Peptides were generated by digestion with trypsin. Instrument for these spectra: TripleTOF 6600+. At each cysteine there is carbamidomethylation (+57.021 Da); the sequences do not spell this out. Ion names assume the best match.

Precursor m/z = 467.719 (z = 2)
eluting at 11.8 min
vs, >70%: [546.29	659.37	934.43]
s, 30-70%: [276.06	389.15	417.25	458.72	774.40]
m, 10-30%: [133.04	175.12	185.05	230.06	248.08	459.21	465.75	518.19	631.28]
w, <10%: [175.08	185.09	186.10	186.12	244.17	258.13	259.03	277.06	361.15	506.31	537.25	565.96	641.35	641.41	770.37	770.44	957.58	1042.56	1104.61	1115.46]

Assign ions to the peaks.
- y1, 175.12
- y3, 417.25
- y4, 546.29
- y5, 659.37
- y6, 774.40
- b2, 276.06
- b3, 389.15
- b4, 518.19
- b5, 631.28
- y5-18, 641.35
- a1, 133.04
- a3, 361.15
- p-18^2, 458.72
- p-17^2, 459.21
- p, 934.43

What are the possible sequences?
  CDLEIER (very high, 99%)

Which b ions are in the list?
b2, b3, b4 and b5.

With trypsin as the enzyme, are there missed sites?
No missed cleavages.